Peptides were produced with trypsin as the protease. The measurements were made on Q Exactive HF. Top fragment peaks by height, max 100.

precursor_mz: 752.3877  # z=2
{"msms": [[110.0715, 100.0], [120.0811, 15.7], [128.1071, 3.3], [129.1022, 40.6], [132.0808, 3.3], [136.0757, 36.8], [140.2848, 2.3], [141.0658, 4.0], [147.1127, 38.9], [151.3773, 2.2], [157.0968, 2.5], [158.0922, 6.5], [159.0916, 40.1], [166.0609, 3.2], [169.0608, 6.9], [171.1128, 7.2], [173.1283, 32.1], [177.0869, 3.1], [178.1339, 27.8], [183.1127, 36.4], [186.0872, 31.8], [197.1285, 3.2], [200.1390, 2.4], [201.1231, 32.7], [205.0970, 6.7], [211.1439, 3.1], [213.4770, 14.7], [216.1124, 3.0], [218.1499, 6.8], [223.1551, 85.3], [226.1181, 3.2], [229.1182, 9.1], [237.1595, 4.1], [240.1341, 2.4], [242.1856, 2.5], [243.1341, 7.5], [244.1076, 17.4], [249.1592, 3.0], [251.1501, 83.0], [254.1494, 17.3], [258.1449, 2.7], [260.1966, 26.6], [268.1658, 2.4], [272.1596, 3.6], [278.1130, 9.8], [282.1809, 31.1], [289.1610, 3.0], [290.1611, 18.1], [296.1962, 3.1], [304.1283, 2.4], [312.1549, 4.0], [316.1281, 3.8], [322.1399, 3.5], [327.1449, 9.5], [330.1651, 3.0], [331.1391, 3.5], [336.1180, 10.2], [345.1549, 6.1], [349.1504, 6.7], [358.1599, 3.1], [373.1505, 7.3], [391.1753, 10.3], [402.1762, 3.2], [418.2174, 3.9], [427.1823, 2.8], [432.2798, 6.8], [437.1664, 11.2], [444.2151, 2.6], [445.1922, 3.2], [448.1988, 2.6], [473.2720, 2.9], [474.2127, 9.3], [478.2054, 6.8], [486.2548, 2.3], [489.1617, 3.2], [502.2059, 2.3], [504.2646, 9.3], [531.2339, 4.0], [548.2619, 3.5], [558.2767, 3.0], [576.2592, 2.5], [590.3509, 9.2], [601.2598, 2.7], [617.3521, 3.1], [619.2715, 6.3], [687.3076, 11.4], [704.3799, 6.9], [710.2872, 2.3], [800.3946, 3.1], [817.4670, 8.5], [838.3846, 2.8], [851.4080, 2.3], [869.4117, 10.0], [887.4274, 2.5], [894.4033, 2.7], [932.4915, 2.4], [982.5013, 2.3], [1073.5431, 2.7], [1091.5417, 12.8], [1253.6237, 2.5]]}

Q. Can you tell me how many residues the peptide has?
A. Length: 13 residues.

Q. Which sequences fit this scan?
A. HLTGYDLSIEDLK, probability 99%

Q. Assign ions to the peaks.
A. 110.0715 is imm. H | 223.1551 is a2 | 251.1501 is b2 | 129.1022 is y1-H2O | 147.1127 is y1 | 136.0757 is imm. Y | 260.1966 is y2 | 254.1494 is int(LTG-H2O) | 687.3076 is b6 | 437.1664 is int(TGYD) | 336.1180 is int(GYD) | 869.4117 is b8-H2O | 504.2646 is y4 | 817.4670 is y7 | 704.3799 is y6 | 312.1549 is int(SIE-H2O) | 272.1596 is int(LTG) | 322.1399 is int(TGY) | 445.1922 is int(SIED) | 617.3521 is y5 | 358.1599 is int(IED) | 800.3946 is b7 | 330.1651 is int(SIE) | 444.2151 is b8(2+) | 1253.6237 is y11 | 887.4274 is b8 | 242.1856 is y2-H2O | 932.4915 is y8 | 304.1283 is int(TGY-H2O) | 982.5013 is b9-H2O | 486.2548 is y4-H2O